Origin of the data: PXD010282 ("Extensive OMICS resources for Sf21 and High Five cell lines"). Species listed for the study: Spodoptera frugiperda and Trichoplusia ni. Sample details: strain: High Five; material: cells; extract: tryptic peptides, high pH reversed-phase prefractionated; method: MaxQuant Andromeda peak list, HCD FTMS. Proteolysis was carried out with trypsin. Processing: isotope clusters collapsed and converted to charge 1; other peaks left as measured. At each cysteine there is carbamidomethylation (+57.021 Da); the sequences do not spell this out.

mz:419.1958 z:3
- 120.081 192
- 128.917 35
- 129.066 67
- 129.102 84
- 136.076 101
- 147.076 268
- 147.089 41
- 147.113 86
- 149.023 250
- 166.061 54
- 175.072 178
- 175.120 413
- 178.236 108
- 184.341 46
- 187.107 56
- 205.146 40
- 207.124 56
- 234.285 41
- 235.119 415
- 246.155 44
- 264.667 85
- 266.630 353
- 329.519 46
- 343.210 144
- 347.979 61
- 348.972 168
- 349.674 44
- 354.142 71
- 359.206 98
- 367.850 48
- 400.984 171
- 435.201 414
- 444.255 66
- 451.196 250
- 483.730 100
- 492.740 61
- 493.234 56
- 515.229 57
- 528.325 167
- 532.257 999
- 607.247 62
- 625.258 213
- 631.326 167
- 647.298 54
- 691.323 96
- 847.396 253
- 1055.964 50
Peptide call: SSPHTDVPMER
Probability correct: 99%
Could also be: none
Modified residues: none | Chemical formula: C51H82N16O19S | Share of listed intensity explained: 62% | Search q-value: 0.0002 | From protein: LOW QUALITY PROTEIN: baculoviral IAP repeat-containing protein 6-like (LOC113492500, A0A7E5VBV7) | Species: Trichoplusia ni | Neutral mass: 1254.566 Da | Residues the ladder does not order: T5-D6, M9-E10
Ion assignments:
* 147.076 = a2+
* 175.072 = b2+
* 175.120 = y1+
* 207.124 = internal PH-CO
* 235.119 = internal PH
* 266.630 = y4++
* 354.142 = internal HTD
* 435.201 = y3+
* 451.196 = internal PHTD
* 483.730 = y8-H2O++
* 492.740 = y8++
* 515.229 = y4-NH3+
* 532.257 = y4+
* 607.247 = b6-H2O+
* 625.258 = b6+
* 631.326 = y5+
* 847.396 = y7+